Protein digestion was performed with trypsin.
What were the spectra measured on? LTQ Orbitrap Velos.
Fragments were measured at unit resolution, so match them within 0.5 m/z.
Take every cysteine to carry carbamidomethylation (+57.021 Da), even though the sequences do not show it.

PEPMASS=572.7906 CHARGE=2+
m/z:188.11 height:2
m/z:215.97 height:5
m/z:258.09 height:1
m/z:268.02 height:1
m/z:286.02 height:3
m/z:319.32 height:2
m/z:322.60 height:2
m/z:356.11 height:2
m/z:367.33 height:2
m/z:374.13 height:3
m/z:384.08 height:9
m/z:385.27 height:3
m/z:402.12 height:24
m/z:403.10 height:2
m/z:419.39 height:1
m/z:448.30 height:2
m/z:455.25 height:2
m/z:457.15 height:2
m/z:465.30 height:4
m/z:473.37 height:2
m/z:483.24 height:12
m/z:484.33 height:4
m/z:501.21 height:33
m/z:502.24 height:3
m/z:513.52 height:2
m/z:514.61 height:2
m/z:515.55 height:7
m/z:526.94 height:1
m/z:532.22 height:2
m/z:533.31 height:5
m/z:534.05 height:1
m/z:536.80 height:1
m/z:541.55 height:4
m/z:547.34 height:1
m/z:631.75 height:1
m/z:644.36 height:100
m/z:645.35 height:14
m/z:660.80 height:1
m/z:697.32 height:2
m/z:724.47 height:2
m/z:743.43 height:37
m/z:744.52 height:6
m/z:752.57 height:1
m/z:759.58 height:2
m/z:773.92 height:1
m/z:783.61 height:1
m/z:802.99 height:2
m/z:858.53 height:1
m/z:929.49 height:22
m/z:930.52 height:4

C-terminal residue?
Arginine, R.

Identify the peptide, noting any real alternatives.
#1 NTWVPVEGSR, probability 99%

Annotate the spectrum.
215.97: b2+
322.60: y6++
374.13: a3+
384.08: b3-H2O+
402.12: b3+
403.10: b3+ M+1
465.30: y8++
483.24: b4-H2O+
501.21: b4+
502.24: b4+ M+1
644.36: y6+
645.35: y6+ M+1
743.43: y7+
744.52: y7+ M+1
929.49: y8+
930.52: y8+ M+1

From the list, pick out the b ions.
b2, b3 and b4.

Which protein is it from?
Zona pellucida sperm-binding protein 3 (ZP3, P79762), residues 320 to 329.